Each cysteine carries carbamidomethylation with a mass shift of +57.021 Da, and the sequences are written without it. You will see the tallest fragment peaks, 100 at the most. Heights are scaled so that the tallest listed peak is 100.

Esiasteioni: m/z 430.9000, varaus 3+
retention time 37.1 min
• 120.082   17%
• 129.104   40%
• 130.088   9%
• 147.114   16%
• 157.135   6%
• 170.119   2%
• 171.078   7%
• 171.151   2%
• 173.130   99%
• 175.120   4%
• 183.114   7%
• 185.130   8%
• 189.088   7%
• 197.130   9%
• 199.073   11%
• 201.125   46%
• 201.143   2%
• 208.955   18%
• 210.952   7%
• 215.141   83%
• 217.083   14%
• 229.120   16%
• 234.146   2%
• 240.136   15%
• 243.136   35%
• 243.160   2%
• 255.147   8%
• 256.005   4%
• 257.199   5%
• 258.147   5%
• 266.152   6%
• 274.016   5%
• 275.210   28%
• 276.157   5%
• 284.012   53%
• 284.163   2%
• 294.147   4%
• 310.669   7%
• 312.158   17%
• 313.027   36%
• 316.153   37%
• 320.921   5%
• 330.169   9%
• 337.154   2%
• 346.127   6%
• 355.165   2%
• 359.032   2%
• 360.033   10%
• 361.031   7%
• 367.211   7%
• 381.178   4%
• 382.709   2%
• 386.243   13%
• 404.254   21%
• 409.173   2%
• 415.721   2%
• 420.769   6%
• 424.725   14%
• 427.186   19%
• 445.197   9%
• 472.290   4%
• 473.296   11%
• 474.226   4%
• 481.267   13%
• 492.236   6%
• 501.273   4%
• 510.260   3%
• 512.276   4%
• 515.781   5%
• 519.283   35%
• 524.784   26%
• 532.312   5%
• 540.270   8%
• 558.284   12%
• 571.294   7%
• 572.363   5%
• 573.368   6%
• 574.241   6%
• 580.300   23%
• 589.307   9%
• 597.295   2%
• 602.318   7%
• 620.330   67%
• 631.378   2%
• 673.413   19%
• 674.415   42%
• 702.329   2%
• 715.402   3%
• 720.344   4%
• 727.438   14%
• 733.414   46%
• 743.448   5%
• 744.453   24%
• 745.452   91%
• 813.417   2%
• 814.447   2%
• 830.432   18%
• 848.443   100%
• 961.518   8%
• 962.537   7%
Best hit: LESLDLTDEKK [0.99]
Molecular formula: C55H95N13O22; Mass error: +5.2 ppm; Intensity explained: 63%; Protein match: Protein FAM118B (FAM118B, Q9BPY3); Position in protein: 179-189; Residues whose order the peaks leave open: none
Marked peaks: 848.443 (y7); 173.130 (int. SL-CO); 215.141 (a2); 620.330 (y5); 733.414 (y6); 201.125 (int. SL); 129.104 (y1-H2O); 316.153 (int. SLD); 243.136 (b2); 519.283 (y4); 275.210 (y2); 524.784 (y9++); 580.300 (y10-H2O++); 404.254 (y3); 830.432 (y7-H2O); 312.158 (b3-H2O); 147.114 (y1); 229.120 (int. LD); 240.136 (int. EK-H2O); 217.083 (int. ES); 424.725 (y7++); 481.267 (y8++); 386.243 (y3-H2O); 558.284 (b5); 199.073 (int. ES-H2O); 589.307 (y10++); 330.169 (b3); 130.088 (y1-NH3); 445.197 (int. ESLD); 540.270 (b5-H2O); 310.669 (y5++); 183.114 (int. SL-H2O); 189.088 (int. ES-CO); 602.318 (y5-H2O); 367.211 (y6++); 346.127 (int. TDE); 258.147 (int. EK); 515.781 (y9-H2O++); 257.199 (y2-H2O); 501.273 (y4-H2O); 474.226 (int. TDEK); 715.402 (y6-H2O); 415.721 (y7-H2O++)

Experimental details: Sample source (organism): Homo sapiens. Acquired with HCD fragmentation.